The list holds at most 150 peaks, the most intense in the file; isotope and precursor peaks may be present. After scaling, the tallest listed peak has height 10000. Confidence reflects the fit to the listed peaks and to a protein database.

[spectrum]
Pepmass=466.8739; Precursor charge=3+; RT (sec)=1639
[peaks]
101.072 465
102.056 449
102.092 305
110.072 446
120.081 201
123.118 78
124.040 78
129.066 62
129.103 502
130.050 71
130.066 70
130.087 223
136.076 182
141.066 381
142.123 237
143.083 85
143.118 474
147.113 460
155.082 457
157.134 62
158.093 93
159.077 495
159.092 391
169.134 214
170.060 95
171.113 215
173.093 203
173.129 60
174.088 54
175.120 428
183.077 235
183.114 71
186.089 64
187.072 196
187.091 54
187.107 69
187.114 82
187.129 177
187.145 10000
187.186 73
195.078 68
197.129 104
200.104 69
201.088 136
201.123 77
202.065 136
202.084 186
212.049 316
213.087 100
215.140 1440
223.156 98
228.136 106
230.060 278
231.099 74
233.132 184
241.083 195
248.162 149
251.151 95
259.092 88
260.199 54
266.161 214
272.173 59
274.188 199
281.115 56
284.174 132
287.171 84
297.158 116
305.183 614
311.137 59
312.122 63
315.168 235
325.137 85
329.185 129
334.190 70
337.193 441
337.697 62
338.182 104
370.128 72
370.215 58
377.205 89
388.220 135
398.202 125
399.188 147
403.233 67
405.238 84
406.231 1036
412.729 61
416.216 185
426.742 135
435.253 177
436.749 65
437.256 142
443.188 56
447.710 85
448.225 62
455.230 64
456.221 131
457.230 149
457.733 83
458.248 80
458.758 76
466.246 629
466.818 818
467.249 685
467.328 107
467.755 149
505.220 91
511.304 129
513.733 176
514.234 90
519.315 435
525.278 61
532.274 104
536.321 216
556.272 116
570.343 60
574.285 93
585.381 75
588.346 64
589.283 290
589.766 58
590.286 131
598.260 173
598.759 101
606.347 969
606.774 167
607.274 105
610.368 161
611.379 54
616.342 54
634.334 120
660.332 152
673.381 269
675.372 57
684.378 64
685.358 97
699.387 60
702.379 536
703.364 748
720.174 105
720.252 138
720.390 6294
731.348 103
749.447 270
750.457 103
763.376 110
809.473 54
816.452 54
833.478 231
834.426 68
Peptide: GEWDNHQEEVR - probable
Chemical formula: C58H83N19O22 | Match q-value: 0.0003 | Taxon: Ectocarpus siliculosus | Neutral mass: 1397.600 Da | Order not fixed by the main ion series: G1-E2, N5-H6
Assigned peaks: 101.072: imm. Q | 102.056: imm. E | 110.072: imm. H | 158.093: y1-17 | 159.077: a2 | 159.092: imm. W | 175.120: y1 | 187.072: b2 | 274.188: y2 | 403.233: y3 | 447.710: y7-17^2 | 456.221: y7^2 | 505.220: y8-17^2 | 513.733: y8^2 | 514.234: y8^2 M+1 | 532.274: y4 | 598.260: y9-17^2 | 598.759: y9-17^2 M+1 | 606.774: y9^2 | 607.274: y9^2 M+1 | 660.332: y5
Probably mixed in: TINSITGTK (2+, m/z 467.76): 147.113: y1 | 215.140: b2 | 248.162: y2 | 305.183: y3 | 329.185: b3 | 406.231: y4 | 416.216: b4 | 519.315: y5 | 606.347: y6 | 720.390: y7 | 833.478: y8

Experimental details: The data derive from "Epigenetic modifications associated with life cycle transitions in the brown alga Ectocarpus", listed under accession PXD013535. Biological source: Ectocarpus siliculosus. Sample conditions: strain: Ec32; material: histones from isolated nuclei; extract: acid-extracted histones, SDS-PAGE gel band, protease digest. Cleaved with trypsin. Fragment spectra were generated by HCD and measured on Q Exactive HF-X.